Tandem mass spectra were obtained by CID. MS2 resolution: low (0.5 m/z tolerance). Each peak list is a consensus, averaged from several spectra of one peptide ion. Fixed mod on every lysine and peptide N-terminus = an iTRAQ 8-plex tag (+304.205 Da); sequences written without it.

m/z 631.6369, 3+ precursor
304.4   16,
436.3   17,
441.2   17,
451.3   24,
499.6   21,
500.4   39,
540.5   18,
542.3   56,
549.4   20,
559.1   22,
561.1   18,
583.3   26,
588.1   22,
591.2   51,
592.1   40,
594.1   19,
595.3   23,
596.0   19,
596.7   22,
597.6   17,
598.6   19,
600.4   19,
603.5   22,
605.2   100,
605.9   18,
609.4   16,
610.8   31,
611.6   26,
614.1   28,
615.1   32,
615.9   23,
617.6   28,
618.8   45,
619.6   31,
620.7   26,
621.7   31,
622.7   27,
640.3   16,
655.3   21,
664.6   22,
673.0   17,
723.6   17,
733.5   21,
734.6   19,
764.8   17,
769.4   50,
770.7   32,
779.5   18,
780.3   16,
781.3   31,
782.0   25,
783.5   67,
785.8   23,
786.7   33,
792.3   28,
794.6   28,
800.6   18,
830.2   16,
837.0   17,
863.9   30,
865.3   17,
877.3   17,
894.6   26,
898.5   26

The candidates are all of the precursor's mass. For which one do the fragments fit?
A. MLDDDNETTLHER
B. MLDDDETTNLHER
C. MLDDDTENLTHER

C, i.e. MLDDDTENLTHER. b and y ions that find a matching peak: 11 for A, 11 for B and 14 for C.

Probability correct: 99%
Annotation: 436.3 -> b1 | 441.2 -> y3 | 500.4 -> y8(2+) | 542.3 -> y4 | 549.4 -> b2 | 610.8 -> b8-18(2+) | 615.1 -> y10(2+) | 655.3 -> y5 | 673.0 -> y11(2+) | 769.4 -> y6 | 779.5 -> b4 | 898.5 -> y7